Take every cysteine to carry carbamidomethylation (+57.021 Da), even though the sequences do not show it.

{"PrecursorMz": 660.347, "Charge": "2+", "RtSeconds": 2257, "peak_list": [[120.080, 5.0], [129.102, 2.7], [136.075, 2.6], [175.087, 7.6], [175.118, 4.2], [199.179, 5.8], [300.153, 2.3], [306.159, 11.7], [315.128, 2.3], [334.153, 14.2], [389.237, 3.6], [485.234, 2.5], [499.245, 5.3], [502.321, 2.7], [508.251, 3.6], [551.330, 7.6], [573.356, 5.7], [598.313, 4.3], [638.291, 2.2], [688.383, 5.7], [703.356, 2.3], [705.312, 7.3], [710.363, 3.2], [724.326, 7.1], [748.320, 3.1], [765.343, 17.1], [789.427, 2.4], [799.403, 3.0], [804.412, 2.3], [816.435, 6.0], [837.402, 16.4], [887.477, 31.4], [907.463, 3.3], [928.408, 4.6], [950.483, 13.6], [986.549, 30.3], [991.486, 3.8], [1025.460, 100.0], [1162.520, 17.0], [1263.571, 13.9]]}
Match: FWVAQDALIEK
P(correct): 99%
Next best: -
PTMs: none | Explained intensity: 32% | Stretches of unproven order: F1-W2, I9-K11
Peaks accounted for:
F immonium	120.080
y1-H2O	129.102
internal DAL	300.153
a2	306.159
internal AQD	315.128
b2	334.153
y3	389.237
y4	502.321
y5	573.356
y6	688.383
y7	816.435
y8	887.477
y9	986.549
Apparently also in the isolation window: LIDNGSITHPYPFCWR (3+, m/z 659.32): y1 175.118, y5 765.343, y6 928.408, y7 1025.460, y8 1162.520, y9 1263.571

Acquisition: Taxonomy: Polytomella sp. SAG 198.80. The proteins underwent trypsin digestion. MS used: Q Exactive HF.